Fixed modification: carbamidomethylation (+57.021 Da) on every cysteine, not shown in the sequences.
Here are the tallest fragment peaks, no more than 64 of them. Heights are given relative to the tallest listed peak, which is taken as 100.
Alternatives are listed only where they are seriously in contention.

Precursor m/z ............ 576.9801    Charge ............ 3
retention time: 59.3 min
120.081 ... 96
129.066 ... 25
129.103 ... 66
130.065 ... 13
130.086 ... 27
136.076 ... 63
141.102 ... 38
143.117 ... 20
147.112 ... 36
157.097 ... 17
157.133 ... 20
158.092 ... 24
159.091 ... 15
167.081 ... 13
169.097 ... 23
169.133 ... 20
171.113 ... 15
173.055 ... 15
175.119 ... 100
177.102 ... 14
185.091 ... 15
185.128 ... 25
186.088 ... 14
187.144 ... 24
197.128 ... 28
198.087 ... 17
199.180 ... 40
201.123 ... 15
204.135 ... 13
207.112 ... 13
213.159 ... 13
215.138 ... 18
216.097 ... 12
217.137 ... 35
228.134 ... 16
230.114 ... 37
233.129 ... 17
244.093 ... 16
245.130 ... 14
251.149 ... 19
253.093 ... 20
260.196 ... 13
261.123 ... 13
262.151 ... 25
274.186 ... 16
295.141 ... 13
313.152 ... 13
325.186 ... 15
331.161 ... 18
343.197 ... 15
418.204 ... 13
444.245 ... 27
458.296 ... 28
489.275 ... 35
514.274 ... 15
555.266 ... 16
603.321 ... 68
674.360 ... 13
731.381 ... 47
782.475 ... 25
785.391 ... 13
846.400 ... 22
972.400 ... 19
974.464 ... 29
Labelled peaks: 175.119 y1 +R, 274.186 y2 +V, 489.275 y4 +SQ, 603.321 y5 +N, 674.360 y6 +A, 731.381 y7 +G, 846.400 y8 +D, 974.464 y10 +GA, 215.138 b2 +IT, 444.245 b4 +TQ, 158.092 y1-NH3, 197.128 b2-H2O, 187.144 a2, 228.134 int VGA, 244.093 int GAD, 313.152 int TTQ-H2O, 325.186 int TQL-H2O, 331.161 int TTQ, 343.197 int TQL
Match: ITTQLVVGADGANSQVR
ID confidence: 98%
Intensity explained: 34%
Cleavages seen: 10 of 16
Taxon: Proteus mirabilis
Order not fixed by the main ion series: I1-T2, T3-Q4, L5-V7, G8-A9, S14-Q15

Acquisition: The study covers Candida albicans and Proteus mirabilis HI4320. Sample details: strain: HI4320; medium: KBM cell culture medium; treatment: none (unconditioned medium); time: 5 h. Proteins were subjected to digestion with trypsin. Acquired on Q Exactive HF.